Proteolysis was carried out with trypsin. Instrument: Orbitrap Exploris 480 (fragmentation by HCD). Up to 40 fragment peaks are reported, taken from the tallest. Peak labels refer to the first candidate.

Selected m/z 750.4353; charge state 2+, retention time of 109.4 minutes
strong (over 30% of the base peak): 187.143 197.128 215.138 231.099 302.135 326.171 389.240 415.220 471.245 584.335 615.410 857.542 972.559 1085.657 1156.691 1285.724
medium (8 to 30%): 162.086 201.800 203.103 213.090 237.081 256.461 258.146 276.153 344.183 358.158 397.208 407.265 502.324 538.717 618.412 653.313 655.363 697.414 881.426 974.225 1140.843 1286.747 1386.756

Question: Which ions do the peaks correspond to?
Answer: 276.153 y2 +EK | 389.240 y3 +I | 502.324 y4 +I | 615.410 y5 +L | 857.542 y7 +EL | 972.559 y8 +D | 1085.657 y9 +I | 1156.691 y10 +A | 1285.724 y11 +E | 1386.756 y12 +T | 215.138 b2 +LT | 344.183 b3 +E | 415.220 b4 +A | 258.146 y2-H2O | 197.128 b2-H2O | 326.171 b3-H2O | 397.208 b4-H2O | 187.143 a2 | 203.103 internal TE-CO | 213.090 internal TE-H2O | 231.099 internal TE | 302.135 internal TEA | 471.245 internal IDEL

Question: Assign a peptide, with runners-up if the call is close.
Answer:
- LTEAIDELLIIEK (prob. 0.99)

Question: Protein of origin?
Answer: PCI domain-containing protein (RvY_15653-1, A0A1D1VVN6, Ramazzottius varieornatus), residues 37 to 49.

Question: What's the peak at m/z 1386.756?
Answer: The annotation at m/z 1386.756 is y12, which stands for the last 12 residues (TEAIDELLIIEK), charge 1+.